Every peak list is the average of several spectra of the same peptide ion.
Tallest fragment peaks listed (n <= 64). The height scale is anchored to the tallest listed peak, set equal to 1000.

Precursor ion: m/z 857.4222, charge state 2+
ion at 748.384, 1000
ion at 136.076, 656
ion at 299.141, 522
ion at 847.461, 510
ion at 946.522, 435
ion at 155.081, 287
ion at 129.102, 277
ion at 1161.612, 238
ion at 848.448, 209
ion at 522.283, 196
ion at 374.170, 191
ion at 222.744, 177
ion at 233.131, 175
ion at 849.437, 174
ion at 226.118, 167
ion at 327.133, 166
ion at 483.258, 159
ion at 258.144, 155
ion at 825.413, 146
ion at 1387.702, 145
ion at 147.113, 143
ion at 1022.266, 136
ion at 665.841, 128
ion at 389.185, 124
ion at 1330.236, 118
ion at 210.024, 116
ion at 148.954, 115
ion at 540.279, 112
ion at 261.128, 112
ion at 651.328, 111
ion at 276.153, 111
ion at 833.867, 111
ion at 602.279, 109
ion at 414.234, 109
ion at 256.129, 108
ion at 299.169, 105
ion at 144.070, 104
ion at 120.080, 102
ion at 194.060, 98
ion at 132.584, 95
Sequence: YYGPASQ[+0.9840]VVPEFVEK
Conf.: 99%
PTMs: deamidation on Q7
Chemical formula: C81H116N16O25
Monoisotopic mass: 1712.8298 Da
Bonds covered: 9 of 14
From protein: NAD-dependent protein deacylase (cobB, P75960)
Protein positions: 254-268
Species: Escherichia coli
Ions assigned:
ion at 748.384, 1000 <y6>
ion at 136.076, 656 <immonium Y>
ion at 299.141, 522 <a2>
ion at 847.461, 510 <y7>
ion at 946.522, 435 <y8>
ion at 155.081, 287 <internal GP>
ion at 129.102, 277 <y1-H2O>
ion at 1161.612, 238 <unassigned>
ion at 848.448, 209 <unassigned>
ion at 522.283, 196 <y4>
ion at 374.170, 191 <internal PEF>
ion at 222.744, 177 <unassigned>
ion at 233.131, 175 <unassigned>
ion at 849.437, 174 <unassigned>
ion at 226.118, 167 <internal GPA>
ion at 327.133, 166 <b2>
ion at 483.258, 159 <unassigned>
ion at 258.144, 155 <y2-H2O>
ion at 825.413, 146 <unassigned>
ion at 1387.702, 145 <y13>
ion at 147.113, 143 <y1>
ion at 1022.266, 136 <unassigned>
ion at 665.841, 128 <y12²⁺>
ion at 389.185, 124 <internal YGPA>
ion at 1330.236, 118 <unassigned>
ion at 210.024, 116 <unassigned>
ion at 148.954, 115 <unassigned>
ion at 540.279, 112 <unassigned>
ion at 261.128, 112 <unassigned>
ion at 651.328, 111 <y5>
ion at 276.153, 111 <y2>
ion at 833.867, 111 <unassigned>
ion at 602.279, 109 <internal PEFVE>
ion at 414.234, 109 <unassigned>
ion at 256.129, 108 <internal PAS>
ion at 299.169, 105 <unassigned>
ion at 144.070, 104 <unassigned>
ion at 120.080, 102 <immonium F>
ion at 194.060, 98 <unassigned>
ion at 132.584, 95 <unassigned>

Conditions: Material from Escherichia coli was analysed. Fragmentation was carried out by HCD.